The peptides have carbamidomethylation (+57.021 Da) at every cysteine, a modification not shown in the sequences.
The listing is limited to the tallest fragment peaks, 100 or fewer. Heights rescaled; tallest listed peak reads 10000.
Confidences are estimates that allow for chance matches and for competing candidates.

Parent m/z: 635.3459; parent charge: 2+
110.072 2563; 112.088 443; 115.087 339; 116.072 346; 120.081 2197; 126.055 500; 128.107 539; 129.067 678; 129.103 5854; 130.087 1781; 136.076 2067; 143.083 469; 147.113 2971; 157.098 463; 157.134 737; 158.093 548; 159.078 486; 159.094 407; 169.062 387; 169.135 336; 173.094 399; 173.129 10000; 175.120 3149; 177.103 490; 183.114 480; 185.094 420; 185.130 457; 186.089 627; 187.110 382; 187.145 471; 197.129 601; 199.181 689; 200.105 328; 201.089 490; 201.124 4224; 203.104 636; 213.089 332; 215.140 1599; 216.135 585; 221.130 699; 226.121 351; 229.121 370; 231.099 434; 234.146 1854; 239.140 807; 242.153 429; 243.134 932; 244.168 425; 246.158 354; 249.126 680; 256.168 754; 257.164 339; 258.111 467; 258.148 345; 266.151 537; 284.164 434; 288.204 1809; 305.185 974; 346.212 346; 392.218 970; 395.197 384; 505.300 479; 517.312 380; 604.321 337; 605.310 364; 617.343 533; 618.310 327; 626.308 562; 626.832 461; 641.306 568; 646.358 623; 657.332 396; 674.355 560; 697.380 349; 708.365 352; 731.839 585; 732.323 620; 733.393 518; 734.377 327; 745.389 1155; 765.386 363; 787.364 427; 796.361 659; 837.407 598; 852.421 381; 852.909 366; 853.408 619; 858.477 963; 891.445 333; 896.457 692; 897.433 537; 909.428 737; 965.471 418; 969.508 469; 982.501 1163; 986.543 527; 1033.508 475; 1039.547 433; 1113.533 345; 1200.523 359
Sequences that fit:
1. (ac)-QLQLAQEAAQK	35%
Precursor neutral mass: 1268.677 Da
Explained peaks:
129.10	y1-H2O
147.11	y1
130.09	y1-NH3
745.39	y7
858.48	y8
256.17	a2
674.36	y6
266.15	b2-H2O
986.54	y9
969.51	y9-NH3
143.08	a1
626.83	p-NH3²⁺
284.16	b2
657.33	y6-NH3
395.20	b3-NH3
346.21	y3
258.15	y2-NH3
257.16	y2-H2O

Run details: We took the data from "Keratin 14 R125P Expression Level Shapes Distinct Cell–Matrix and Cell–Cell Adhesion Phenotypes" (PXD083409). Material from Homo sapiens was analysed. Recorded for this sample: material: integrin adhesion complexes from keratinocytes; time: 72 h culture; extract: DTBP-crosslinked integrin adhesion complex isolation, in-gel trypsin digestion. The digesting enzyme was trypsin. Measurements were performed with Q Exactive HF as the instrument.